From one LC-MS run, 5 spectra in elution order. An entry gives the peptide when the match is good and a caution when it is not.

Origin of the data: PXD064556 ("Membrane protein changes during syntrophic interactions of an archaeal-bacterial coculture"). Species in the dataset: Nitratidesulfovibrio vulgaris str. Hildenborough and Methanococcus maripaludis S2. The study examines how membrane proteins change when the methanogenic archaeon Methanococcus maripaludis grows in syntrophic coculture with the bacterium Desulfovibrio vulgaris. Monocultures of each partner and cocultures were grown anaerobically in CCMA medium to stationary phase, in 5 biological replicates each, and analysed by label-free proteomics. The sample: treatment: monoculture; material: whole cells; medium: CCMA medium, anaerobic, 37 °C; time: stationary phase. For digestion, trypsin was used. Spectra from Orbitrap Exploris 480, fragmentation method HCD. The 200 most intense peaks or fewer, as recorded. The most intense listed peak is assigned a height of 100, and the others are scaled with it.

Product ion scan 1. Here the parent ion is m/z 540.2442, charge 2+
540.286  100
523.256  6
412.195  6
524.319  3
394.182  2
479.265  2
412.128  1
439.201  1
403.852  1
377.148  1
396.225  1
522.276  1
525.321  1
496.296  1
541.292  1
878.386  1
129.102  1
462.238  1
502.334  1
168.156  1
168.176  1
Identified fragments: no assignments
Possible sequences: unidentified

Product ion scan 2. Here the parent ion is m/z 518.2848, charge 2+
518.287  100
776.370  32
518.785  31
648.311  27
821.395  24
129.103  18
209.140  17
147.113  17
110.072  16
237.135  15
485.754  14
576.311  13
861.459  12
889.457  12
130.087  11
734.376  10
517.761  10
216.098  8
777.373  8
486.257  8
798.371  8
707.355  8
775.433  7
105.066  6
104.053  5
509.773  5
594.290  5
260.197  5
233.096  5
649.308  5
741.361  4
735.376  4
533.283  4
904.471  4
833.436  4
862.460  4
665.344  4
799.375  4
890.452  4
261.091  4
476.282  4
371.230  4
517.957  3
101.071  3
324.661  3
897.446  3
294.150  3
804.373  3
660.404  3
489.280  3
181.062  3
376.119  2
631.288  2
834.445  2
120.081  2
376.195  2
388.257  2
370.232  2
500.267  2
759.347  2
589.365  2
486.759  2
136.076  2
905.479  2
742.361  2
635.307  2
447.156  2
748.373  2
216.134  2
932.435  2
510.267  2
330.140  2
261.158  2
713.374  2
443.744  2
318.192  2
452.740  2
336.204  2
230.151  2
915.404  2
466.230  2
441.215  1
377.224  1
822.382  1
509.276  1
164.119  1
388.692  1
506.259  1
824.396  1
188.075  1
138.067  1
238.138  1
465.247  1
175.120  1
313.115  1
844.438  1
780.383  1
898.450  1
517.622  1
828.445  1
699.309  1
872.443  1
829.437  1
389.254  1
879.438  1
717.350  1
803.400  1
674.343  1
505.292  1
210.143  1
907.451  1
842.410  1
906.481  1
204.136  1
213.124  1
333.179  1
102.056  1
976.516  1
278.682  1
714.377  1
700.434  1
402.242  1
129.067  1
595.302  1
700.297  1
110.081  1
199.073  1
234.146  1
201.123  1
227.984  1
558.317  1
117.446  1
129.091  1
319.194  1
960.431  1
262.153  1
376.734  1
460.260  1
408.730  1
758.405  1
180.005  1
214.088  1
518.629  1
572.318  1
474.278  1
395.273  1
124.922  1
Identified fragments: 147.113 y1, 260.197 y2, 388.257 y3, 780.383 y6, 533.283 b4, 648.311 b5, 324.661 b5++, 776.370 b6, 388.692 b6++, 889.457 b7, 129.103 y1-H2O, 130.087 y1-NH3, 371.230 y3-NH3, 861.459 y7-H2O, 631.288 b5-NH3, 759.347 b6-NH3, 505.292 a4, 748.373 a6, 509.276 precursor-H2O++, 509.773 precursor-NH3++, 518.287 precursor++, 101.071 imm. Q, 136.076 imm. Y, 518.785 precursor++ isotope, 649.308 b5 isotope, 777.373 b6 isotope, 862.460 y7-H2O isotope, 890.452 b7 isotope
Possible sequences: {"RVNYDQIK": "65%"}
Probable co-eluting peptide: HVVEEFM[+15.9949]K [z=2] - 237.135 b2, 294.150 y2, 336.204 b3, 441.215 y3, 465.247 b4, 594.290 b5, 741.361 b6, 798.371 y6, 897.446 y7

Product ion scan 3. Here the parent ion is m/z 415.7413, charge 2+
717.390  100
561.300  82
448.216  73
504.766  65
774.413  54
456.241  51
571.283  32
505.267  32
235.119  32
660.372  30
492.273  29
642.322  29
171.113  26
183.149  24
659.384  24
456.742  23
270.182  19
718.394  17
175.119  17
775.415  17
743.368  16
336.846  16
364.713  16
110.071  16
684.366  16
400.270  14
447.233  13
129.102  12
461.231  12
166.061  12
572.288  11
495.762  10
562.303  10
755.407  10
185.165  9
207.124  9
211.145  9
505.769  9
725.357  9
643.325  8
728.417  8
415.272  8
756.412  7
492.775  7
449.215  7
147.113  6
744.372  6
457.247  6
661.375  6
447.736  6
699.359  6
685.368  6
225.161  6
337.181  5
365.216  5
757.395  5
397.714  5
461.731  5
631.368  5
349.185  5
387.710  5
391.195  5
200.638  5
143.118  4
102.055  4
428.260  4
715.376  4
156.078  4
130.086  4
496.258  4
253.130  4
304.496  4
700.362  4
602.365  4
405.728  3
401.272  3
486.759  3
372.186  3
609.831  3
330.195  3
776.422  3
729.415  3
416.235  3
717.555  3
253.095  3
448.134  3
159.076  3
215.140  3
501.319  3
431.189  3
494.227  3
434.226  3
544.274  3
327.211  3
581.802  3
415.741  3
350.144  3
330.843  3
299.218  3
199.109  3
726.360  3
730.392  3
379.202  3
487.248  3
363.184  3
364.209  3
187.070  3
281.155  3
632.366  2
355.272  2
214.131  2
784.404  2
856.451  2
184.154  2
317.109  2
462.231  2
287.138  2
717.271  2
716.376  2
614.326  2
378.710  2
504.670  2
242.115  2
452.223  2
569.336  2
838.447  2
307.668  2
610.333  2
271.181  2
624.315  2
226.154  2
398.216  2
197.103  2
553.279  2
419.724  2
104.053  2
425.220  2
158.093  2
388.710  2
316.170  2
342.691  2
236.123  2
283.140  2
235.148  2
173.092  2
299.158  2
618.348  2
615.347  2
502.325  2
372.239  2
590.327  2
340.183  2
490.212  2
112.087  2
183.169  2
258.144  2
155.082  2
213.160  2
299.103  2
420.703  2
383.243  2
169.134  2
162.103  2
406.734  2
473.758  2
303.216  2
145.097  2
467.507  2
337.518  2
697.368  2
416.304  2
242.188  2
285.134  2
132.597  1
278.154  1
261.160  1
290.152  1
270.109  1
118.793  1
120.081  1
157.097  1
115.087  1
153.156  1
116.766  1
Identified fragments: 175.119 y1, 391.195 y3, 448.216 y4, 561.300 y5, 281.155 y5++, 660.372 y6, 717.390 y7, 171.113 b2, 270.182 b3, 158.093 y1-NH3, 287.138 y2-NH3, 431.189 y4-NH3, 544.274 y5-NH3, 143.118 a2, 242.188 a3, 415.741 precursor++, 258.144 internal IGS, 102.055 imm. E, 112.087 imm. R-NH3, 449.215 y4 isotope, 562.303 y5 isotope, 661.375 y6 isotope, 718.394 y7 isotope
Possible sequences: {"IGVIGSER": "95%"}
PTMs: none | Precursor error: +2.7 ppm | Share of listed intensity explained: 29% | From protein: Coenzyme F390 synthetase (MMP0314, Q6M0F7)
Probable co-eluting peptide: IGRIEDATPIPHDGTTPKR [z=5] - 303.216 y2, 400.270 y3, 501.319 y4, 602.365 y5, 659.384 y6, 684.366 b6, 755.407 b7, 774.413 y7, 856.451 b8

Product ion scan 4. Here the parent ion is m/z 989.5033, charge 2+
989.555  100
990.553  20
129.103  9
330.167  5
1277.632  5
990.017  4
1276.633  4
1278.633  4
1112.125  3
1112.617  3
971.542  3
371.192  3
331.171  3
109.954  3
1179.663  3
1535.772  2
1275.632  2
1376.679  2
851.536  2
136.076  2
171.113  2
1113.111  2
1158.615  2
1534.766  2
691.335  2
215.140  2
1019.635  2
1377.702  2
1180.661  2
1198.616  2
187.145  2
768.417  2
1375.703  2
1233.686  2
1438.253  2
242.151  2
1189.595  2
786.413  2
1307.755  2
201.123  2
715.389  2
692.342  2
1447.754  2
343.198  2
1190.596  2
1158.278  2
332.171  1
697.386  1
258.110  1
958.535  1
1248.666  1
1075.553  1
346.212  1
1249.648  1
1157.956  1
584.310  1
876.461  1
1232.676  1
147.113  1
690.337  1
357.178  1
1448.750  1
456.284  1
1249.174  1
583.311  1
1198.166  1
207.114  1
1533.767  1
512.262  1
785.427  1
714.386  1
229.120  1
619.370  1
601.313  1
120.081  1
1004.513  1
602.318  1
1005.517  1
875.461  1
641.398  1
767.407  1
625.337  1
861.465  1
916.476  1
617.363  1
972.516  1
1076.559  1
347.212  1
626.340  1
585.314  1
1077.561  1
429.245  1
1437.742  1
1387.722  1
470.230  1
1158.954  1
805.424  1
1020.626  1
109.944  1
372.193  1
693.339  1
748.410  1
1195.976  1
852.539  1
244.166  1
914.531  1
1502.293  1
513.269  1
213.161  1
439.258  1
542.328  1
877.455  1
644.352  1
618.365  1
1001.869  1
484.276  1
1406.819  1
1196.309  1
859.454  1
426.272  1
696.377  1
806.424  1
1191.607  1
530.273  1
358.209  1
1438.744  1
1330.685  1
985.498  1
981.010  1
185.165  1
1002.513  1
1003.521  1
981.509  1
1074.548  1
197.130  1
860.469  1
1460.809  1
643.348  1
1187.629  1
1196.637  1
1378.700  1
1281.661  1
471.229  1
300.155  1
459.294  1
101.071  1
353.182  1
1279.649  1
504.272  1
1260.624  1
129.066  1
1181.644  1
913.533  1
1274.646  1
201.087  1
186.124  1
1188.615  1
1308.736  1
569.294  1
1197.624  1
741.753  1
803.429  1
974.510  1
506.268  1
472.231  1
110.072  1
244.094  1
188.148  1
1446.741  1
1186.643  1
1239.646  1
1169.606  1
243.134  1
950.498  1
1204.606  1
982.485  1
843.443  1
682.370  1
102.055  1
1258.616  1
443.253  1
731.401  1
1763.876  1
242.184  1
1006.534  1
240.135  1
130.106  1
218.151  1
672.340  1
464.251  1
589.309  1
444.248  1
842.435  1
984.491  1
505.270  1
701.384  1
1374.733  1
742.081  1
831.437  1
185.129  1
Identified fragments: no assignments
Possible sequences: unidentified

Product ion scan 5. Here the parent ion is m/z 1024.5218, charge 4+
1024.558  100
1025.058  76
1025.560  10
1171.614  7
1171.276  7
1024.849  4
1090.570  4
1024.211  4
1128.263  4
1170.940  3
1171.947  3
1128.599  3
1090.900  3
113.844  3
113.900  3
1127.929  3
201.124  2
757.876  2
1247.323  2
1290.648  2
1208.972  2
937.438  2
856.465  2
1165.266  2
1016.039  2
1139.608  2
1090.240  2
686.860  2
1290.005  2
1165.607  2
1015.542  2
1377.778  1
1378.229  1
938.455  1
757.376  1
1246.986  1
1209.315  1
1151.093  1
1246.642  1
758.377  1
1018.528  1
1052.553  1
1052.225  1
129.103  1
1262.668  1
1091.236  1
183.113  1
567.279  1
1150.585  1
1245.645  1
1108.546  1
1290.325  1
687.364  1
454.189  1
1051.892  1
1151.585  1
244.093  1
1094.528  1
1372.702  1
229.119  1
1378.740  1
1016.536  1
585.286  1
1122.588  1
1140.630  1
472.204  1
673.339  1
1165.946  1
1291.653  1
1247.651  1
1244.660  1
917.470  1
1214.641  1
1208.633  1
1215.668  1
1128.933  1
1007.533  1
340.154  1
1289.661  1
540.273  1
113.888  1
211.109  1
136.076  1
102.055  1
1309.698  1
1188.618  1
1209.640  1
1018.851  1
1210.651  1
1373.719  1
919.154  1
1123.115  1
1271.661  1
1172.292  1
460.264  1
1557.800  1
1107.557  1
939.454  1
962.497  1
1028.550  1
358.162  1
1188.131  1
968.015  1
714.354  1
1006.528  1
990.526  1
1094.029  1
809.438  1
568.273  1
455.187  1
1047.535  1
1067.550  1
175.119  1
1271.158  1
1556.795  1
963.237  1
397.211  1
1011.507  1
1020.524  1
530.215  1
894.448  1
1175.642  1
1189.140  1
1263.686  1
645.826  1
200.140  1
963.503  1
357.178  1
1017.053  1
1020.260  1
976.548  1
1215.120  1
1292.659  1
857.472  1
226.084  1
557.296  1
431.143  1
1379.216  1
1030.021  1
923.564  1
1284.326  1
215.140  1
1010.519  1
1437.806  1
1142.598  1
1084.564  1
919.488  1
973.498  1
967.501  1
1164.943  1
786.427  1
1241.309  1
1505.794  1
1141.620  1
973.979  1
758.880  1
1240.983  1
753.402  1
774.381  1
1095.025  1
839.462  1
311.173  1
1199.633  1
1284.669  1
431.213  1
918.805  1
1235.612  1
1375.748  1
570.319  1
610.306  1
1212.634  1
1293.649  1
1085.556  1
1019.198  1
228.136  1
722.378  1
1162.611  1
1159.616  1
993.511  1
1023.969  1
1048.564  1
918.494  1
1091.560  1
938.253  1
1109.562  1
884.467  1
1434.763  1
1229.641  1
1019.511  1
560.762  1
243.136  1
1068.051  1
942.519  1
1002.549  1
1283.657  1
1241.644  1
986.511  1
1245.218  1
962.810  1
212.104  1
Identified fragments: 397.211 y3, 1139.608 y10, 570.319 y10++, 1437.806 y13, 976.548 y18++, 1122.588 y20++, 1188.131 y21++, 1244.660 y22++, 918.805 y24+++, 1051.892 y28+++, 1090.240 y29+++, 1127.929 y30+++, 1170.940 y31+++, 1208.633 y32+++, 1246.642 y33+++, 1289.661 y34+++, 967.501 y34++++, 229.119 b2, 358.162 b3, 472.204 b4, 585.286 b5, 962.497 b25+++, 1018.528 b27+++, 129.103 y1-H2O, 968.015 y18-NH3++, 211.109 b2-H2O, 340.154 b3-H2O, 454.189 b4-H2O, 455.187 b4-NH3, 567.279 b5-H2O, 568.273 b5-NH3, 102.055 a1, 201.124 a2, 557.296 a5, 1020.260 precursor-NH3++++, 357.178 internal ENI, 136.076 imm. Y, 1052.225 y28+++ isotope, 1052.553 y28+++ 2nd isotope, 1090.570 y29+++ isotope, 1090.900 y29+++ 2nd isotope, 1091.236 y29+++ 3rd isotope, 1128.263 y30+++ isotope, 1128.599 y30+++ 2nd isotope, 1128.933 y30+++ 3rd isotope, 1171.276 y31+++ isotope, 1171.614 y31+++ 2nd isotope, 1171.947 y31+++ 3rd isotope, 1208.972 y32+++ isotope, 1209.315 y32+++ 2nd isotope, 1209.640 y32+++ 3rd isotope, 1246.986 y33+++ isotope, 1247.323 y33+++ 2nd isotope, 1247.651 y33+++ 3rd isotope, 1290.005 y34+++ isotope
Possible sequences: {"EVENIEIDANTIHELMYETATKLNLAPKEAFVASYK": "90%"}
PTMs: none | Precursor error: +0.6 ppm | Share of listed intensity explained: 21% | From protein: Lysine--tRNA ligase (lysS, P0CW67)